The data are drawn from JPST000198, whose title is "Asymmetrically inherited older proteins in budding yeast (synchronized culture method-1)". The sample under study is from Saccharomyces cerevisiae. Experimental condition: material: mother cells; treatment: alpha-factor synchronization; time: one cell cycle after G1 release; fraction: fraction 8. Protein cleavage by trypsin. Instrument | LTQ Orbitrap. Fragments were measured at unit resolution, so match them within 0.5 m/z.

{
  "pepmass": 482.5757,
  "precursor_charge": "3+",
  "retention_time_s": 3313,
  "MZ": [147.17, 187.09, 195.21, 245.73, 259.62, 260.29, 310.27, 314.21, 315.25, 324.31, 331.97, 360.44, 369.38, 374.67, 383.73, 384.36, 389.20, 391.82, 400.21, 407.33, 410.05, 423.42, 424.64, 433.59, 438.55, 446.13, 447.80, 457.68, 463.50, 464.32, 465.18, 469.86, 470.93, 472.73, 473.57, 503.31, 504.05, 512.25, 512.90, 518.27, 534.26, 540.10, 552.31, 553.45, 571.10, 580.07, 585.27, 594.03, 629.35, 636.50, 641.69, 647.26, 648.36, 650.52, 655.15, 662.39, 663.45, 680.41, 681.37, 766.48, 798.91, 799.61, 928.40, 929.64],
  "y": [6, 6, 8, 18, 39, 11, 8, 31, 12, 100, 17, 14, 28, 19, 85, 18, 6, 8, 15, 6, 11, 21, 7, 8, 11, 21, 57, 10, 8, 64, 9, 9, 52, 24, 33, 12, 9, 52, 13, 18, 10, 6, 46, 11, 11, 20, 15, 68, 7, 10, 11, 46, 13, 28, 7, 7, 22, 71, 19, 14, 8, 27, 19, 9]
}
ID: HGHGEELQEYIK[+6.0201]
Reliability: highly likely
Chemical formula: C57[13C]6H94N18O21; Calculated mass: 1444.7042 Da; Precursor mass error: +0.7 ppm; Bond coverage: 5 of 11; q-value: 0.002; From protein: Monothiol glutaredoxin-6 (GRX6, Q12438); Observed mass: 1444.705 Da; Order not fixed by the main ion series: G2-H3, L7-K12
Peak annotations:
324.31,b6++
647.26,b6 or b11++
259.62,b5++
314.21,b3-H2O
799.61,y6
928.40,y7
518.27,b5
331.97,b3
400.21,y6++
195.21,b2 or b4++
655.15,y11++
629.35,b6-H2O
389.20,b4